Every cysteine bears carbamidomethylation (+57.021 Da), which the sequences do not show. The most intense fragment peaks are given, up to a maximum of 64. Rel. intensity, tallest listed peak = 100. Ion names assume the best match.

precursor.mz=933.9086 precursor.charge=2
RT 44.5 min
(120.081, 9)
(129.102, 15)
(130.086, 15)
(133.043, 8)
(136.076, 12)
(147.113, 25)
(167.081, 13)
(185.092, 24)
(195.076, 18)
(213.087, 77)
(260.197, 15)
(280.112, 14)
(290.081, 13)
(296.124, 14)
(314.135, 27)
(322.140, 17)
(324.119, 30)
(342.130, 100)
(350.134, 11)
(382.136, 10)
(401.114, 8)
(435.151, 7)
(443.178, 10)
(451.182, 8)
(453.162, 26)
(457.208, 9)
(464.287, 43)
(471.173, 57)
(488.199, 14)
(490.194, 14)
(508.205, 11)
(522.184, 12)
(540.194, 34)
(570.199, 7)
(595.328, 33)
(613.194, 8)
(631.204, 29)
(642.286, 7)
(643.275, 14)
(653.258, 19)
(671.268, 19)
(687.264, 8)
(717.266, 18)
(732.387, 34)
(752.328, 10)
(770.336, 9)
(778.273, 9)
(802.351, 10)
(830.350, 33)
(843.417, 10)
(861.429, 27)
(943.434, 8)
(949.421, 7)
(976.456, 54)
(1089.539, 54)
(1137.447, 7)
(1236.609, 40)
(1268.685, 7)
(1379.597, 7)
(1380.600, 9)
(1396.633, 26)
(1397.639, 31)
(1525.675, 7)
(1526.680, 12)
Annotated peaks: 120.081 (imm(F)) | 129.102 (y1-H2O) | 130.086 (y1-NH3) | 133.043 (imm(C(cam))) | 147.113 (y1) | 185.092 (a2) | 195.076 (b2-H2O) | 213.087 (b2) | 260.197 (y2) | 290.081 (internal EC) | 314.135 (a3) | 324.119 (b3-H2O) | 342.130 (b3) | 382.136 (internal DEH) | 443.178 (a4) | 453.162 (b4-H2O) | 464.287 (y4) | 471.173 (b4) | 595.328 (y5) | 613.194 (b5-H2O) | 631.204 (b5) | 732.387 (y6) | 778.273 (b6) | 843.417 (y7-H2O) | 861.429 (y7) | 976.456 (y8) | 1089.539 (y9) | 1236.609 (y10) | 1396.633 (y11) | 1397.639 (y11 iso1) | 1525.675 (y12) | 1526.680 (y12 iso1)
Ranked matches:
1. [Delta:H(2)C(2)]-EGEECFIDEHMGFIK (good, 85%)
Mods: an acetaldehyde adduct on the N-terminus
Calculated monoisotopic mass: 1865.7964 Da
Share of listed intensity explained: 69%
Backbone bonds with an ion: 12 of 14
Order not shown by the fragments: E1-G2, G12-F13

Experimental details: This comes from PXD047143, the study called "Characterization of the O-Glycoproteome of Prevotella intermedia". Material from Prevotella intermedia ATCC 25611 = DSM 20706 was analysed. Conditions of this sample: strain: ATCC 25611. Digestion was done with trypsin. MS used: Orbitrap Fusion Lumos.